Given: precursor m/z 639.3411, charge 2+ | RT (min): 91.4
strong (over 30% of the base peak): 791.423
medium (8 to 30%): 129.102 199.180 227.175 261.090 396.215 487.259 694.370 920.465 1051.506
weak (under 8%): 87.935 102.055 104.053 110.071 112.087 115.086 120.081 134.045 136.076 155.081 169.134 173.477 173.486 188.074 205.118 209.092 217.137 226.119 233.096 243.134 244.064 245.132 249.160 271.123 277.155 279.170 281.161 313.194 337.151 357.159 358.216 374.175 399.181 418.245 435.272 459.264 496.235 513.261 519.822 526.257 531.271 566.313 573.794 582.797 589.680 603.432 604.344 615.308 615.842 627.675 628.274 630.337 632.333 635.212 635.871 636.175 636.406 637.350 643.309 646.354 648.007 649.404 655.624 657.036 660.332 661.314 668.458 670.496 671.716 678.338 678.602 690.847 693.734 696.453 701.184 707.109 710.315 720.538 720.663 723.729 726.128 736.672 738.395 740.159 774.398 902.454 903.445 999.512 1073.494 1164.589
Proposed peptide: LLMEPGAMRFL
Assignment confidence: 99%
PTMs: none
Molecular formula: C58H96N14O14S2
Calculated mass: 1276.6672 Da
Intensity explained: 74%
Backbone bonds with an ion: 10 of 10
Protein match: Protein mono-ADP-ribosyltransferase PARP10 (PARP10, Q53GL7)
Organism: Homo sapiens
Observed mass: 1276.668 Da
Fragment annotation: {"y2 +FL": 279.170, "y3 +R": 435.272, "y4 +M": 566.313, "y5 +A": 637.350, "y6 +G": 694.370, "y7 +P": 791.423, "y7^2": 396.215, "y8 +E": 920.465, "y9 +M": 1051.506, "y9^2": 526.257, "y10 +L": 1164.589, "y10^2": 582.797, "b2 +LL": 227.175, "b3 +M": 358.216, "b4 +E": 487.259, "b9": 999.512, "b10^2 +F": 573.794, "y3-NH3": 418.245, "y7-NH3": 774.398, "y8-H2O": 902.454, "y8-NH3": 903.445, "a2": 199.180, "a4": 459.264, "prec-H2O^2": 630.337, "internal-PG": 155.081, "internal-LM-CO": 217.137, "internal-PGA": 226.119, "internal-ME-CO": 233.096, "internal-LM": 245.132, "internal-ME": 261.090, "internal-PGAM": 357.159, "internal-LME": 374.175, "internal-PGAMR": 513.261, "internal-PGAMRF": 660.332, "immonium E": 102.055, "immonium M": 104.053, "immonium R-NH3": 112.087, "immonium F": 120.081}

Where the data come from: The origin of the sample is Homo sapiens. Conditions of this sample: run type: fraction series; strain: SK-N-MC expressing HLA-A*02:01; material: cells; health: Ewing sarcoma; treatment: interferon gamma; dose: 100 IU/mL; time: 24 h; extract: HLA class I peptides (bb7.2 immunoprecipitation); fraction: 9. Protease treatment was omitted before the peptides were measured. How were the spectra acquired? On Orbitrap Fusion, using HCD.